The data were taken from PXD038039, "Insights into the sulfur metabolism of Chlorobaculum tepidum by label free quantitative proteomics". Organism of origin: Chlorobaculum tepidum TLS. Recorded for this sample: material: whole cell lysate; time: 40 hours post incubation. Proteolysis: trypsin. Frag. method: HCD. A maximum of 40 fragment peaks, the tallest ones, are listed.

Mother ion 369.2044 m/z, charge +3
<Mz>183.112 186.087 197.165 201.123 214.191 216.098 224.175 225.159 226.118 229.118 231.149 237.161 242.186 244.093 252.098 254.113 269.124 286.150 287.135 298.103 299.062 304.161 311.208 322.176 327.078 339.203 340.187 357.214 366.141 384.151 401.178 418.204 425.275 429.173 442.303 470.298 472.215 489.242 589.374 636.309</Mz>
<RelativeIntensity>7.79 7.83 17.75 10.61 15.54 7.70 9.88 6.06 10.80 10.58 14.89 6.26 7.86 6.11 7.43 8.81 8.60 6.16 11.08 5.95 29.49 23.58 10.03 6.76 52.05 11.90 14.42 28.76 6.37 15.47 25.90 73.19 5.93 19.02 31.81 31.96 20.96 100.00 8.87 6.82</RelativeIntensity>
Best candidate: KLDLFANER
Conf.: secure, 99%
Lower-ranked matches: none close
Mods: none; Chemical formula: C49H80N14O15; Intensity explained: 66%; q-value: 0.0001; Source protein: Fructose-1,6-bisphosphatase class 1 (fbp, Q8KFG8); Taxon: Chlorobaculum tepidum; Measured neutral mass: 1104.591 Da; Order taken from the database: K1-L2, E8-R9
Identified fragments: 186.087: AN internal | 201.123: LD-CO internal | 214.191: a2 | 216.098: NE-CO internal | 224.175: b2-H2O | 225.159: b2-NH3 | 229.118: LD internal | 242.186: b2 | 244.093: NE internal | 286.150: y2-H2O | 287.135: y2-NH3 | 304.161: y2 | 339.203: b3-H2O | 340.187: b3-NH3 | 357.214: b3 | 401.178: y3-NH3 | 418.204: y3 | 442.303: a4 | 470.298: b4 | 472.215: y4-NH3 | 489.242: y4 | 636.309: y5